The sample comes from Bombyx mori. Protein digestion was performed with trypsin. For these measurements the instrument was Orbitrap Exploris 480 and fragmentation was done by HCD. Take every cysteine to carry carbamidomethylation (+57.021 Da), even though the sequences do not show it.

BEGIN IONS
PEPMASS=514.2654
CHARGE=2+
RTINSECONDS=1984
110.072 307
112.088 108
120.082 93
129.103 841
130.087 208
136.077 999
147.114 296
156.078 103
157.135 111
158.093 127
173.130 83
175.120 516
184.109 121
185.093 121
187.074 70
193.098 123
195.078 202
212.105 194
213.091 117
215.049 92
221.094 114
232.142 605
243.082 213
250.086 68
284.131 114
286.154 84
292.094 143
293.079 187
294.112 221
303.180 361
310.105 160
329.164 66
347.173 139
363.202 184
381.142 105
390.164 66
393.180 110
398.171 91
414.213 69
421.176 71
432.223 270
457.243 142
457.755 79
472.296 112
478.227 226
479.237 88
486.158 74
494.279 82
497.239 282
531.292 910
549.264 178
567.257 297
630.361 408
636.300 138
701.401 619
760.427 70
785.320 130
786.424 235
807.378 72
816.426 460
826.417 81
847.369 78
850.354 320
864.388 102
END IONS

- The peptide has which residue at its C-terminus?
  R = arginine.

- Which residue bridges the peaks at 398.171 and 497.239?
  Here the gap is 99.068, a match for valine (V) with its residue mass of 99.068.

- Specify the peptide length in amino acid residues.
  Length: 9 residues.

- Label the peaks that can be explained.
  112.088 is imm(R-NH3) | 158.093 is y1-NH3 | 175.120 is y1 | 184.109 is a2 | 195.078 is b2-NH3 | 212.105 is b2 | 286.154 is y2-NH3 | 303.180 is y2 | 310.105 is b3-NH3 | 381.142 is b4-NH3 | 398.171 is b4 | 414.213 is y3-H2O | 432.223 is y3 | 457.243 is y8++ | 497.239 is b5 | 531.292 is y4 | 630.361 is y5 | 701.401 is y6 | 816.426 is y7

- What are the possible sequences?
  NPDAVVEQR, very high

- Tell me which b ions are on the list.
  b2, b4 and b5.

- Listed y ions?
  y1, y2, y3, y4, y5, y6, y7 and y8.

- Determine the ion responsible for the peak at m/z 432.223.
  m/z 432.223 is assigned as y3, that is, the last 3 residues (EQR), charge 1+.